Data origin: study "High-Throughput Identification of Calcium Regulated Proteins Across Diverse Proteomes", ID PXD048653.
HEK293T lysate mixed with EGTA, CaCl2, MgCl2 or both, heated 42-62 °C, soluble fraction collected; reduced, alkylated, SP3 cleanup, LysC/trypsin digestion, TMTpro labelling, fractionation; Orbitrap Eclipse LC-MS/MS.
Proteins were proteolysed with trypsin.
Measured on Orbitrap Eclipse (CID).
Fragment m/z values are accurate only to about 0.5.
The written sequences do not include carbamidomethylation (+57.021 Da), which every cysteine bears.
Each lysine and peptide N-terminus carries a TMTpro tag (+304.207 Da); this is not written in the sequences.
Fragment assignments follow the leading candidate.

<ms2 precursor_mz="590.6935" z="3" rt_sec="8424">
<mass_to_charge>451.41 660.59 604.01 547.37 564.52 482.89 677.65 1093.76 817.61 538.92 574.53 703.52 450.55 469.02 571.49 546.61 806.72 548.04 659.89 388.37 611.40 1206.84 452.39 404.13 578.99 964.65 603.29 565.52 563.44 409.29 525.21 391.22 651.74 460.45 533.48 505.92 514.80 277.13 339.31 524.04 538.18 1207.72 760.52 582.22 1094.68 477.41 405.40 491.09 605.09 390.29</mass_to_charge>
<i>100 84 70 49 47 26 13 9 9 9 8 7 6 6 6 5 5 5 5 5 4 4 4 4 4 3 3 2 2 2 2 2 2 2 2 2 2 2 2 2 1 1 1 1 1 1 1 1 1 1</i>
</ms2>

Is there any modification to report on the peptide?
The answer is no.

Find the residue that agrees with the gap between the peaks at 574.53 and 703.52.
Observed difference: 128.99. Matching residue: glutamate (E). Residue mass: 129.04.

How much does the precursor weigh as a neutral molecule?
Neutral mass = 3 × (m/z − 1.00728) = 1769.059 Da.

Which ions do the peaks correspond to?
451.41,y1
564.52,y2
677.65,y3
806.72,y4
404.13,y4++
574.53,b3
703.52,b4
817.61,b5
409.29,b5++
964.65,b6
482.89,b6++
1093.76,b7
547.37,b7++
1206.84,b8
604.01,b8++
660.59,b9++
452.39,y1 13C
565.52,y2 13C
1094.68,b7 13C
1207.72,b8 13C

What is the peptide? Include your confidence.
VGIENFELLK
Estimated probability: 99%

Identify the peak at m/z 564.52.
At m/z 564.52 the ion is y2, which denotes the last 2 residues (LK), charge 1+.

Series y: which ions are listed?
y1, y2, y3 and y4.

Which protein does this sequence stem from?
Ribosomal protein S6 kinase alpha-5 (RPS6KA5, O75582), residues 44 to 53.

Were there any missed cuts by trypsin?
None were missed.